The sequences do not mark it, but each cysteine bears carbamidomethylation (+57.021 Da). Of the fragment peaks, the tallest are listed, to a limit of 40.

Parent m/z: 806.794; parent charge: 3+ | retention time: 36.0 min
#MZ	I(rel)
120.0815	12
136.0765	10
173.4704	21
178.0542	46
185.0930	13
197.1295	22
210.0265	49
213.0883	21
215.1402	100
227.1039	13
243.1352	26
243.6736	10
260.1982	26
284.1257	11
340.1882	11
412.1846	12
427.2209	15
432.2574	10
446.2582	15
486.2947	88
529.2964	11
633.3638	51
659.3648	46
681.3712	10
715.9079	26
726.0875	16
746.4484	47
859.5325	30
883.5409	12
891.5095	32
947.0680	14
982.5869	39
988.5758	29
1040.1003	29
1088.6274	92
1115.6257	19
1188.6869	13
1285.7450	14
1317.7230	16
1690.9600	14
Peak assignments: immonium F at 120.0815, int PS at 185.0930, int PD at 213.0883, a2 at 215.1402, int PE at 227.1039, b2 at 243.1352, y2 at 260.1982, int PDA at 284.1257, b3 at 340.1882, int PDAQ at 412.1846, int PSLE at 427.2209, y4 at 486.2947, y5 at 633.3638, b12^2+ at 659.3648, int PDAQIR at 681.3712, b13^2+ at 715.9079, y19^3+ at 726.0875, y6 at 746.4484, y7 at 859.5325, y16^2+ at 947.0680, y17^2+ at 982.5869, y8 at 988.5758, y18^2+ at 1040.1003, y19^2+ at 1088.6274, b10-18 at 1115.6257, y10 at 1188.6869, y11 at 1285.7450, b12 at 1317.7230
Top candidate: ELPDAQIRPIPSLEILFPELK
Match confidence: 0.99
Competing matches: none in contention
Mods: none
Calculated monoisotopic mass: 2417.3570 Da
Intensity explained: 77%
Source protein: Similar to acriflavine resistance protein F (acrF, Q1Q0Q0)
Taxon: Kuenenia stuttgartiensis
Order not shown by the fragments: E1-L2, Q6-I10, P18-E19, L20-K21

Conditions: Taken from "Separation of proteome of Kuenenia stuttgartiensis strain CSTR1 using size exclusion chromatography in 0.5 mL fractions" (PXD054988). Source organism: Candidatus Kuenenia stuttgartensis. Proteolysis was carried out with trypsin. Acquisition details: instrument Orbitrap Fusion, fragmentation HCD.